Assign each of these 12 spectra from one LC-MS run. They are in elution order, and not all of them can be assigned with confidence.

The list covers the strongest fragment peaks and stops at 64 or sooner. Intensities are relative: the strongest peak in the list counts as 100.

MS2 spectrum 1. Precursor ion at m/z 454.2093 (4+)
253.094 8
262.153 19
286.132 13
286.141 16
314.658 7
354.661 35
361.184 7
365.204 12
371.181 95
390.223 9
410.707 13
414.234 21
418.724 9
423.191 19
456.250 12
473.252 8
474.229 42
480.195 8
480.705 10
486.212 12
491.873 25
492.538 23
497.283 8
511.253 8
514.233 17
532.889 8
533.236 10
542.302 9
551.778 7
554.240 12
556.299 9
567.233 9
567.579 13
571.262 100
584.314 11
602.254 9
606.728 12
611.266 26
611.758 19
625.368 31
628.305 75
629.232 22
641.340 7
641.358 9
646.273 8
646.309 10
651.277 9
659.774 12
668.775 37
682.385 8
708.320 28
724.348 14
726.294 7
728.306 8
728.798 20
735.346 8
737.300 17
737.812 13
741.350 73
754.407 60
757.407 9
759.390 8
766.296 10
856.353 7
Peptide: INIHNN[Deamidated]FDHHGHDSR (0.50); alternatively INIHN[Deamidated]NFDHHGHDSR (0.45)
Assigned peaks for the first candidate:
ion	m/z
y2	262.153
y4	514.233
y5	571.262
y5 2+	286.132
y6	708.320
y6 2+	354.661
y7 2+	423.191
y8 2+	480.705
y9 2+	554.240
y10 2+	611.758
y11 2+	668.775
y12 2+	737.300
y12 3+	491.873
y14 3+	567.579
y11-H2O 2+	659.774
y12-H2O 2+	728.306
y12-NH3 2+	728.798

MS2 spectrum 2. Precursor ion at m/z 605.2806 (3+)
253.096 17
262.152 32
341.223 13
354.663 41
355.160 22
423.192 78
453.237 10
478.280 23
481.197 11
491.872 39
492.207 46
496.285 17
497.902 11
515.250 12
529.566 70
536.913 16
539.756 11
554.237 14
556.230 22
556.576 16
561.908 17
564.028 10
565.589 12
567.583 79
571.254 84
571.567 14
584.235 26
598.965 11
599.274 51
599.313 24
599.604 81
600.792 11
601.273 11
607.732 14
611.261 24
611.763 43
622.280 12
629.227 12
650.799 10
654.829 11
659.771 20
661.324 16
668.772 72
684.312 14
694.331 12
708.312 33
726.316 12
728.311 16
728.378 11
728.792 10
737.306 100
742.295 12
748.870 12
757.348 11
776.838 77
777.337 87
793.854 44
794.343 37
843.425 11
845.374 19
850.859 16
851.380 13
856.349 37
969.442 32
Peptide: INIHN[Deamidated]NFDHHGHDSR (0.85); alternatively INIHNN[Deamidated]FDHHGHDSR (0.15)
Share of listed intensity explained: 68%; Backbone bonds with an ion: 11 of 14
Assigned peaks for the first candidate:
ion	m/z
y2	262.152
y5	571.254
y6	708.312
y6 2+	354.663
y7	845.374
y7 2+	423.192
y9 2+	554.237
y10 2+	611.261
y11 2+	668.772
y12 2+	737.306
y12 3+	491.872
y13 2+	793.854
y13 3+	529.566
y14 2+	850.859
y14 3+	567.583
b3	341.223
b4	478.280
b8	969.442
b10 2+	622.280
b11 2+	650.799
b13 2+	776.838
y11-H2O 2+	659.771
y12-H2O 2+	728.311
y12-NH3 2+	728.792
precursor-H2O 3+	599.274
precursor-NH3 3+	599.604
y12 3+ 13C	492.207
b13 2+ 13C	777.337

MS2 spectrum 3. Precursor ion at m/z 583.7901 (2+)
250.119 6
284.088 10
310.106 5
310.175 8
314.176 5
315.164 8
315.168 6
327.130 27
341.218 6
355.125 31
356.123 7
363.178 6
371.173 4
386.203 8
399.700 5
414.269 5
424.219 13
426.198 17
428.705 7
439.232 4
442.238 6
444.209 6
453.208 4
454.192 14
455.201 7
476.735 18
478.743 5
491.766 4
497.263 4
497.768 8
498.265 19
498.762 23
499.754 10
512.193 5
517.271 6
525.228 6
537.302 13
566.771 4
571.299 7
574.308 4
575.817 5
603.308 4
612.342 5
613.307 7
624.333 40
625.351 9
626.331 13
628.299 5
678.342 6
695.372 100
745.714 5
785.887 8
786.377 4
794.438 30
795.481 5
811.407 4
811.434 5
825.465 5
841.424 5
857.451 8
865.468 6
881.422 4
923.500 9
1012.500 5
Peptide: EN[Deamidated]GAVASINYK (0.95)
Share of listed intensity explained: 45%; Backbone bonds with an ion: 7 of 10
Assigned peaks:
ion	m/z
y2	310.175
y3	424.219
y4	537.302
y5	624.333
y6	695.372
y7	794.438
y8	865.468
y6-NH3	678.342
b3-H2O	284.088
b4-H2O	355.125
b5-H2O	454.192
b6-H2O	525.228
int(SIN)	315.164
int(ASIN)	386.203

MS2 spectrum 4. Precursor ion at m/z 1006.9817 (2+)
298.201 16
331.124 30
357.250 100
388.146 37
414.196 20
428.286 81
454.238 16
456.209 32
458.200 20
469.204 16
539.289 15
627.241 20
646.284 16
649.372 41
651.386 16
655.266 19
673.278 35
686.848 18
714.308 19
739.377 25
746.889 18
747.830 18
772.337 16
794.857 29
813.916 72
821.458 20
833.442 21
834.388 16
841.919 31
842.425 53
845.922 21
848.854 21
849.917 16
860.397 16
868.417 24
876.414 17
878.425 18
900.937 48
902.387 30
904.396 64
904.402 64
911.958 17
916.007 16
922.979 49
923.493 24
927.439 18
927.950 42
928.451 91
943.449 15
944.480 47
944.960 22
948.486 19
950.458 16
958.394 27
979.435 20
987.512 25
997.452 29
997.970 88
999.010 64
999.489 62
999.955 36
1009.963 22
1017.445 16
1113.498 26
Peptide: SAGN[Deamidated]GPTSQTGSFATGYAPIK (0.70)
Assigned peaks:
ion	m/z
y3	357.250
y4	428.286
y17 2+	841.919
y19 2+	927.950
b4	331.124
b5	388.146
b8	673.278
b10	902.387
b8-H2O	655.266
precursor-H2O 2+	997.970
int(PTSQ)	414.196
y17 2+ 13C	842.425
y19 2+ 13C	928.451

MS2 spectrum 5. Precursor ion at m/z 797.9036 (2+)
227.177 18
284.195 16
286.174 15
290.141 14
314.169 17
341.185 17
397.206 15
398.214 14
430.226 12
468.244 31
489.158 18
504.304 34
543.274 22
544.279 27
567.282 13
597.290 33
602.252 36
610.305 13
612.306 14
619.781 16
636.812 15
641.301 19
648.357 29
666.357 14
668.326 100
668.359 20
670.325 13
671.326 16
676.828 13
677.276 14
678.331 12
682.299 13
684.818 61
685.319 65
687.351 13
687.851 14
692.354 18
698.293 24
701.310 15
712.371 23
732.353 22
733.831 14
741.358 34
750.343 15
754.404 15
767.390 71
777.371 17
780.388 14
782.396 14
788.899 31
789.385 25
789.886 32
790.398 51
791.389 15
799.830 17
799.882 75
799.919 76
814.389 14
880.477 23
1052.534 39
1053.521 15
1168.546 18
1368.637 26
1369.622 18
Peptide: IISNN[Deamidated]GDLVAEAYSK (0.90); alternatively IISN[Deamidated]NGDLVAEAYSK (0.10)
Share of listed intensity explained: 44%; Backbone bonds with an ion: 10 of 14
Assigned peaks for the first candidate:
ion	m/z
y3	397.206
y4	468.244
y5	597.290
y6	668.326
y7	767.390
y8	880.477
y10	1052.534
y12 2+	641.301
y13	1368.637
y13 2+	684.818
y14 2+	741.358
b2	227.177
b5	543.274
y14-H2O 2+	732.353
b7-NH3	698.293
precursor-H2O 2+	788.899
precursor-NH3 2+	789.385
int(LVA)	284.195
y13 2+ 13C	685.319
precursor-NH3 2+ 13C	789.886

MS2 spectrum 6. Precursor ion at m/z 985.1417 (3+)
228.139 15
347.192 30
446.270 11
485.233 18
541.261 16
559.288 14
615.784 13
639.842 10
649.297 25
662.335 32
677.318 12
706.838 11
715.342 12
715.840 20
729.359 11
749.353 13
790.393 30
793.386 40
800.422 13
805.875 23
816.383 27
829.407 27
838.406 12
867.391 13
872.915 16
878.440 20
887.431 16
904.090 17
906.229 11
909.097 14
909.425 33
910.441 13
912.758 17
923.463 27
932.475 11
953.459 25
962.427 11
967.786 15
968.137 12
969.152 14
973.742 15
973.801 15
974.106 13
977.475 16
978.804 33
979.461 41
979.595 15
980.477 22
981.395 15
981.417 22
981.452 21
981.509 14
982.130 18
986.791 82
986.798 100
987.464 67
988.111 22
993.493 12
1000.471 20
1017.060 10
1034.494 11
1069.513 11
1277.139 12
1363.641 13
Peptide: NIPAYEQANTQLNQASQQYQSEVEAK with an M+1 precursor (0.80)
Assigned peaks:
ion	m/z
y3	347.192
y6	662.335
y7	790.393
y8	953.459
y9 2+	541.261
y24 3+	909.097
b5	559.288
b7	816.383
b8	887.431
precursor-H2O 3+	978.804
y24 3+ 13C	909.425

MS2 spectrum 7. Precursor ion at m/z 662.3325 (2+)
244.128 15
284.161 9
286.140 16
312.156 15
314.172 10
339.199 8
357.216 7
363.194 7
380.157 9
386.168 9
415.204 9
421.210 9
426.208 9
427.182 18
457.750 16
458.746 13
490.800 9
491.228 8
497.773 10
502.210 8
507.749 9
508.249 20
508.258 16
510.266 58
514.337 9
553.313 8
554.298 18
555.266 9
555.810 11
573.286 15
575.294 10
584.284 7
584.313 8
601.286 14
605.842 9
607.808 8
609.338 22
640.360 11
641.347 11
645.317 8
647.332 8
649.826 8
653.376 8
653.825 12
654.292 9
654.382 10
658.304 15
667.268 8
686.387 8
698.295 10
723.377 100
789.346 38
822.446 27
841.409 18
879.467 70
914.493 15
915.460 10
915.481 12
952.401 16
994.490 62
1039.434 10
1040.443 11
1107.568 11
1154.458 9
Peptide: DTLN[Deamidated]GVNVSFTR (0.99)
Share of listed intensity explained: 48%; Backbone bonds with an ion: 7 of 11
Assigned peaks:
ion	m/z
y4	510.266
y5	609.338
y6	723.377
y7	822.446
y8	879.467
y9	994.490
y10	1107.568
y10 2+	554.298
b5	502.210
b6	601.286
b3-H2O	312.156
b4-H2O	427.182
b7-NH3	698.295
a6	573.286
precursor-NH3 2+	653.825
int(LN[Deamidated]G)	286.140
int(N[Deamidated]GVN)	386.168

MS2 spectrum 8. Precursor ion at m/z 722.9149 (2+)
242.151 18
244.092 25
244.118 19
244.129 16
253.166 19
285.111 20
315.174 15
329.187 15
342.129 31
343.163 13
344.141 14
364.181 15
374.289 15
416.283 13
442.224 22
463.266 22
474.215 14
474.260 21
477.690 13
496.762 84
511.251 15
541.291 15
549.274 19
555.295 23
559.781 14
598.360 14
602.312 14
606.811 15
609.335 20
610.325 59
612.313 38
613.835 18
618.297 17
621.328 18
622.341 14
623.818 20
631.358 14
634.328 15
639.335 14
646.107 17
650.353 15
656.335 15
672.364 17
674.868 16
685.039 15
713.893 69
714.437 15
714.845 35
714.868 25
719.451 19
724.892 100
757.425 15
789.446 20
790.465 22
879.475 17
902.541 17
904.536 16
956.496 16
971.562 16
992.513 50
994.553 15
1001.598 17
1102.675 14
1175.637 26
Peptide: DQVVVITGGTGVLGK with an M+2 precursor (0.55)
Assigned peaks:
ion	m/z
y4	416.283
y9	789.446
y10	902.541
y11	1001.598
b2	244.092
b3	343.163
b4	442.224
b5	541.291

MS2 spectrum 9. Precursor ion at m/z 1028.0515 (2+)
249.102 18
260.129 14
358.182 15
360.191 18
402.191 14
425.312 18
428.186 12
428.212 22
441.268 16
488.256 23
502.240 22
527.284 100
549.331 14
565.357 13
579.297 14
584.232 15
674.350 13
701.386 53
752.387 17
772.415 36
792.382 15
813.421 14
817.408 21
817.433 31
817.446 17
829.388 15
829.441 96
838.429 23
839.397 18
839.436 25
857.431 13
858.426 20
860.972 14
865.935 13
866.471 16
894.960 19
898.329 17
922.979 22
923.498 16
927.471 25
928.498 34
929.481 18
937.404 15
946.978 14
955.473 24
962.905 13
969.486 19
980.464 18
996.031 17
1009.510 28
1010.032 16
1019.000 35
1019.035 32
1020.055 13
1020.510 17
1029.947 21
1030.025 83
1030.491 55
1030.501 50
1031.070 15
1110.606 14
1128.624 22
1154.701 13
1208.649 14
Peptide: VLLVDNN[Deamidated]GTVTVGAPTVEGAK (0.55); alternatively VLLVDN[Deamidated]NGTVTVGAPTVEGAK (0.10)
Assigned peaks for the first candidate:
ion	m/z
y7	701.386
y8	772.415
y9	829.441
y10	928.498
y12	1128.624
b4	425.312
b9	927.471
y12-H2O	1110.606
b7-NH3	752.387
b10-NH3	1009.510
b12-H2O	1208.649
precursor-H2O 2+	1019.035
int(LLVD)	441.268

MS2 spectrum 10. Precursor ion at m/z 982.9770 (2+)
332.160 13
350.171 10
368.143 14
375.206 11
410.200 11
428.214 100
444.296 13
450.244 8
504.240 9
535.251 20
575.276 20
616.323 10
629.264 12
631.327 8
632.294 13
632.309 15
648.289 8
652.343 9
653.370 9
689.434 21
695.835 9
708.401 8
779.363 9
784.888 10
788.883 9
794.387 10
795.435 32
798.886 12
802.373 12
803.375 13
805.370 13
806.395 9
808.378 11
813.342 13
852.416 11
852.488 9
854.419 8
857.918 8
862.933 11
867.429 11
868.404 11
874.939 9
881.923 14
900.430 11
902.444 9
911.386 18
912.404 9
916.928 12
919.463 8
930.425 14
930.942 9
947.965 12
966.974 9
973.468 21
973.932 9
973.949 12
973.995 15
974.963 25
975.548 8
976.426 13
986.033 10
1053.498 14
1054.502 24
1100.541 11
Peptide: TTFVQDNESFSTYGVLR with an M+1 precursor (0.70)
Assigned peaks:
ion	m/z
y4	444.296
y6	708.401
y7	795.435
b3	350.171
y14-H2O 2+	798.886
b3-H2O	332.160
precursor-H2O 2+	973.468
precursor-NH3 2+	973.949

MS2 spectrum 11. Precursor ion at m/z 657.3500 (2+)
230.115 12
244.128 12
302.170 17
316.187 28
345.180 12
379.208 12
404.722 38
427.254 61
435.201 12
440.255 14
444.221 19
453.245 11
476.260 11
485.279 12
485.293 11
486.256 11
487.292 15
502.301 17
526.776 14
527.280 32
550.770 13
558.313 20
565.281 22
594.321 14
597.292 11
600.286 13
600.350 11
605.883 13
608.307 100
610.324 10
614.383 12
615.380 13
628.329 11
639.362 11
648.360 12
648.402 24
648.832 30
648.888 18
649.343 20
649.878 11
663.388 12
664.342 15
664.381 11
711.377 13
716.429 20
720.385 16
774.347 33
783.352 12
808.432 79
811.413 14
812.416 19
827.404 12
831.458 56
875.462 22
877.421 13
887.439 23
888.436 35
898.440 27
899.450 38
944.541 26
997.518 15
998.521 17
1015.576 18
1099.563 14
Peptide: TITVSFVGMTTR with an M+1 precursor (0.75)
Assigned peaks:
ion	m/z
y5	565.281
y6	664.342
y7	811.413
y8	898.440
y9	997.518
b3	316.187
b6	649.343
y7 13C	812.416
y8 13C	899.450
y9 13C	998.521

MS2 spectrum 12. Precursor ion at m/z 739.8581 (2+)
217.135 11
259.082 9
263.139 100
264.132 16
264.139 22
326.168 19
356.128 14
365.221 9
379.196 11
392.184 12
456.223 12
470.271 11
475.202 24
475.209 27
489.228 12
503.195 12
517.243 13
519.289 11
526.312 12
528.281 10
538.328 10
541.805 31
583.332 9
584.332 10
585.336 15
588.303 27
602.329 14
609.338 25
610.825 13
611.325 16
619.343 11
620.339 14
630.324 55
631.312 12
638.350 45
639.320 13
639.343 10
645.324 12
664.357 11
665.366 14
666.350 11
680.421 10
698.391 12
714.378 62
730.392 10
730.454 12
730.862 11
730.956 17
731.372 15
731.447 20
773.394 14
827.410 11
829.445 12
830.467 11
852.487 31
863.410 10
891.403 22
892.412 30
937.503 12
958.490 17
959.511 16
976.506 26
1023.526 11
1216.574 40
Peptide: GYAYDMLQFIEK with an M+1 precursor (0.50)
Assigned peaks:
ion	m/z
y5	664.357
y8	1023.526
y4-NH3	519.289
a3	264.132
y5 13C	665.366

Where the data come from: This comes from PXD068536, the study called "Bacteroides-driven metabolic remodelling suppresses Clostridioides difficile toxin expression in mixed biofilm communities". The specimen is from Phocaeicola dorei CL02T00C15. The protease here was trypsin. Instrument for these spectra: timsTOF Pro.